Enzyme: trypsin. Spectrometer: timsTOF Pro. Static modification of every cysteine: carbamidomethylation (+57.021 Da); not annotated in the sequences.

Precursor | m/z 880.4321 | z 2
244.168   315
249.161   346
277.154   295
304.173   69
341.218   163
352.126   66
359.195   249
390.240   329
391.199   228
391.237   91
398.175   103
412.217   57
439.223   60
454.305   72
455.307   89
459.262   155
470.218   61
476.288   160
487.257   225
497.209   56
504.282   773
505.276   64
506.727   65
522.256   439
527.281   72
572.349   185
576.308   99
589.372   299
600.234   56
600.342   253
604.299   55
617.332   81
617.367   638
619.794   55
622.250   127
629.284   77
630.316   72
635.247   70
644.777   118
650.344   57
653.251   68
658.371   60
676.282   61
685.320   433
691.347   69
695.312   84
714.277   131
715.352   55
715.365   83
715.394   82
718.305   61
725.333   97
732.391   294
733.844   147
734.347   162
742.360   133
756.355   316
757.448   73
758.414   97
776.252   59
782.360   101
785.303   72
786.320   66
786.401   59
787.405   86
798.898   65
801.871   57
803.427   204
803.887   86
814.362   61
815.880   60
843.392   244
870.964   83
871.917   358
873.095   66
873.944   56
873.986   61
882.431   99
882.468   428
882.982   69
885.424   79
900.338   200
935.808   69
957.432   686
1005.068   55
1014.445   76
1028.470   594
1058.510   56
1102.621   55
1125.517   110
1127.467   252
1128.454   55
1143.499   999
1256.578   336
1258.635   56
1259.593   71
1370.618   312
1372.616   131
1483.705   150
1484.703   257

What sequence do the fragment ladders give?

Taking the precursor at m/z 880.4321 with its charge of 2+, we get a neutral mass of 1758.850 Da.

y ladder from the C-terminus, baseline water + proton = 19.018:
y2 244.168: +225.150 = a mass that would fit K + P
y3 359.195: +115.027 = D
y4 522.256: +163.061 = Y
y5 685.320: +163.064 = Y
y6 756.355: +71.035 = A
y7 843.392: +87.037 = S
y8 957.432: +114.040 = N
y9 1028.470: +71.038 = A
y10 1143.499: +115.029 = D
y11 1256.578: +113.079 = L/I
y12 1370.618: +114.040 = N
y13 1483.705: +113.087 = L/I
Step from the final y ion to the whole peptide (MH+): 276.15 = a mass that would fit L/I + Y

From a start of one proton (1.007), the b ions read from the N-terminal end:
b2 277.154: +276.147 = a mass that would fit L/I + Y
b3 390.240: +113.086 = L/I
b4 504.282: +114.042 = N
b5 617.367: +113.085 = L/I
b6 732.391: +115.024 = D
b7 803.427: +71.036 = A

Sequence with mass gaps: {276.147}LNLDANSAYYD{225.150}. Read L as L or I.

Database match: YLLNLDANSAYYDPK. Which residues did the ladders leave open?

YL accounts for the 276.147 gap (calc. 276.147).
PK accounts for the 225.150 gap (calc. 225.148).
The whole peptide comes to 1758.846 Da, against 1758.850 measured.

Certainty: secure
Assignments: y_2 244.168, a_2 249.161, b_2 277.154, int LLN 341.218, y_3 359.195, b_3 390.240, int AYY 398.175, int LLNL 454.305, y_8-H2O 2+ 470.218, a_4 476.288, b_4-NH3 487.257, b_4 504.282, y_4 522.256, a_5 589.372, b_5-NH3 600.342, b_5 617.367, y_11-H2O 2+ 619.794, y_5 685.320, b_6-NH3 715.365, b_6 732.391, y_13-NH3 2+ 733.844, y_13-NH3 2+ isotope 734.347, y_13 2+ 742.360, y_6 756.355, b_7-NH3 786.401, y_14 2+ 798.898, b_7 803.427, y_7 843.392, prec-NH3 2+ 871.917, y_8 957.432, y_9 1028.470, b_10-NH3 1058.510, y_10 1143.499, y_11 1256.578, y_12 1370.618, y_13 1483.705, y_13 isotope 1484.703